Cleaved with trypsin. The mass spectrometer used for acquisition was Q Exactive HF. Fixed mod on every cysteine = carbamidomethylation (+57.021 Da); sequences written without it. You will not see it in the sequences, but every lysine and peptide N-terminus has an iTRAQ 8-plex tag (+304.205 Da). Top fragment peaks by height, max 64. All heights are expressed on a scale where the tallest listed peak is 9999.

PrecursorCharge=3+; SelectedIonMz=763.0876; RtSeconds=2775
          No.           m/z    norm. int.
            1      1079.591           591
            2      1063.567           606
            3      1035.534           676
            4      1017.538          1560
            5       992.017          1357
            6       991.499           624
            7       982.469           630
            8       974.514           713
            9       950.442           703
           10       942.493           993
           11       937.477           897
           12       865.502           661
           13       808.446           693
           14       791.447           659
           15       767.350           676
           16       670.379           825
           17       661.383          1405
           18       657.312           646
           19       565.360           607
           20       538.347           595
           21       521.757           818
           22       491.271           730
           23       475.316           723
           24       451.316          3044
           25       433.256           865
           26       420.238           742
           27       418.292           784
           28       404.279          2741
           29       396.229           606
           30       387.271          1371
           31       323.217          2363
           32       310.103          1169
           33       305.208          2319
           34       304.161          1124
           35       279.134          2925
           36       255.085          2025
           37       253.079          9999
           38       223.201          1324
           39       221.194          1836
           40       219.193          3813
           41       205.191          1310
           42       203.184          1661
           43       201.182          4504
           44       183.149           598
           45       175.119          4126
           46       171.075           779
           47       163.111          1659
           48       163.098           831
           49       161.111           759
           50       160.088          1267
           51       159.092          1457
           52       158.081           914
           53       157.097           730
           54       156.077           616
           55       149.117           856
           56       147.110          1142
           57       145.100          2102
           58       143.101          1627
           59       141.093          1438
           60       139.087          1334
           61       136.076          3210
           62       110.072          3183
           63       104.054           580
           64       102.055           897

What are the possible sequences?
1. VAADFEASIVDKEER (0.99)

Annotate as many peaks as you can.
  102.055 Imm-E
  175.119 y1
  304.161 y2
  404.279 b1
  433.256 y4^2
  475.316 b2
  661.383 b4
  808.446 b5
  865.502 y4
  937.477 b6
  942.493 y14^2
  1079.591 y6